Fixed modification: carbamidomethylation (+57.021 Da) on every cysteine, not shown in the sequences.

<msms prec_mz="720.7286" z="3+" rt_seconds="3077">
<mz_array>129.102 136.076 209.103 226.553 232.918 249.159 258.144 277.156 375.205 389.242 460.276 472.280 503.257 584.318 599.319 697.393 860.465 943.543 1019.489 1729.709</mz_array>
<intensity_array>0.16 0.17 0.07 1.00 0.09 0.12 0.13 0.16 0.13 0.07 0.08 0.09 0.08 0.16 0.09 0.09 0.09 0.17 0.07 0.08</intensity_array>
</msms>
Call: YIAHVIYKDNPTATLAIEK
Conf.: 90%
Modified residues: none
Formula: C100H158N24O29
Calculated mass: 2159.1627 Da
Error: +0.6 ppm
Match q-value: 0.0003
Source protein: ABC-type dipeptide transport system, periplasmic component (Ferpe_0409, H9UAK6)
Position in protein: 228-246
Protein's organism: Fervidobacterium pennivorans
Observed mass: 2159.164 Da
Labelled peaks:
  389.242 y3
  460.276 y4
  943.543 y9
  472.280 y9++
  277.156 b2
  584.318 b5
  697.393 b6
  860.465 b7
  129.102 y1-H2O
  258.144 y2-H2O
  249.159 a2
  209.103 int. AH
  136.076 immonium Y

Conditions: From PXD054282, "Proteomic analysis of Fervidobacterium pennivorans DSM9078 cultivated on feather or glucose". Species sampled: Fervidobacterium pennivorans DSM 9078. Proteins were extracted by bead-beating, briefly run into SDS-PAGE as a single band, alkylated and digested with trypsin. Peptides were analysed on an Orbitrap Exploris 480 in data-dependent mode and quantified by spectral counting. Recorded for this sample: strain: DSM 9078; genome: CP003260. Enzyme: trypsin. Analysis was carried out on Orbitrap Exploris 480.